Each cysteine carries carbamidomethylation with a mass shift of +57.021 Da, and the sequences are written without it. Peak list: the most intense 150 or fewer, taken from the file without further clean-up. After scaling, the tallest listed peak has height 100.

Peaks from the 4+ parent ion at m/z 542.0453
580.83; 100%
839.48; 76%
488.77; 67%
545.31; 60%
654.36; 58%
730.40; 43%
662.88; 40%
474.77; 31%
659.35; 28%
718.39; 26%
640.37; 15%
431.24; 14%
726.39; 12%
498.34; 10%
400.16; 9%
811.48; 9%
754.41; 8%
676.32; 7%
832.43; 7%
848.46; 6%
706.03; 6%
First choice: FDRPPLLHLAFQALDHFK
Reliability: 0.99
Runners-up: nothing close
Modified residues: none
Mass error: -2.8 ppm
Cleavages seen: 9 of 17
Precursor neutral mass: 2164.152 Da
Order not fixed by the main ion series: F1-L6, L14-D15, H16-K18
Peak identities: 431.24 y3 +HFK; 659.35 y5 +LD; 730.40 y6 +A; 726.39 b6; 839.48 b7 +L; 488.77 b8++ +H; 545.31 b9++ +L; 580.83 b10++ +A; 654.36 b11++ +F; 718.39 b12++ +Q; 811.48 a7

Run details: The origin of the sample is Arabidopsis thaliana. Sample conditions: material: rosette leaf, StrepTactin affinity eluate. The peptides come from proteins digested with trypsin. Instrument of acquisition: Q Exactive.